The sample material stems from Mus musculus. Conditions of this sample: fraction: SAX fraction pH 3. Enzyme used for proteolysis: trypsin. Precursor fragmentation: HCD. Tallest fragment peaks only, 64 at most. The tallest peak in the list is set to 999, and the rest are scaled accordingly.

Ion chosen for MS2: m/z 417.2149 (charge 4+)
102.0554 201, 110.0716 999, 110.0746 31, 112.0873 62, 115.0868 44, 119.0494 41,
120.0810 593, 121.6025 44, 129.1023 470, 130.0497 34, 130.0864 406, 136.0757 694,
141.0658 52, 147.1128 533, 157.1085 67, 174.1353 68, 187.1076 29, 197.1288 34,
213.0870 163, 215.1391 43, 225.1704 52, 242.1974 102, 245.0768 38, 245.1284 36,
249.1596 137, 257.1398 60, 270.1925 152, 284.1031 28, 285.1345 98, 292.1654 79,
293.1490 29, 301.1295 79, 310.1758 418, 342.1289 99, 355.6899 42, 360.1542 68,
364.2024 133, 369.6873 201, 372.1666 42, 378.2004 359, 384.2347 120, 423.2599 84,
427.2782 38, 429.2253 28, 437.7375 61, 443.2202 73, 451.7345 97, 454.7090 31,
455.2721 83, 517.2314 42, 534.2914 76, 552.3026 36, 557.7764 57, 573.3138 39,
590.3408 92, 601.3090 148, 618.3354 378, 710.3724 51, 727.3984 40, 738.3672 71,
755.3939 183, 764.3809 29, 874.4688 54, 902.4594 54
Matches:
1. RINAYHFPDELYK [0.99]
Modified residues: none
Molecular formula: C78H112N20O21
Theoretical neutral mass: 1664.8311 Da
Cleavages seen: 10 of 12
Order not shown by the fragments: R1-I2, P8-D9
Fragment ions: imm. E (102.0554), imm. H (110.0716), imm. R-NH3 (112.0873), imm. F (120.0810), y1-H2O (129.1023), y1-NH3 (130.0864), imm. Y (136.0757), y1 (147.1128), internal-PD (213.0870), a2 (242.1974), internal-DE (245.0768), internal-FP (245.1284), internal-HF-CO (257.1398), b2 (270.1925), internal-HF (285.1345), y2-H2O (292.1654), y2-NH3 (293.1490), internal-YH (301.1295), y2 (310.1758), internal-PDE (342.1289), internal-FPD (360.1542), b6-NH3++ (369.6873), internal-AYH (372.1666), b6++ (378.2004), b3 (384.2347), y3 (423.2599), a4 (427.2782), b7-NH3++ (443.2202), b7++ (451.7345), b4 (455.2721), y4-H2O (534.2914), y4 (552.3026), b9++ (557.7764), a5 (590.3408), b5-NH3 (601.3090), b5 (618.3354), a6 (727.3984), b6-NH3 (738.3672), b6 (755.3939), y6 (764.3809), a7 (874.4688), b7 (902.4594)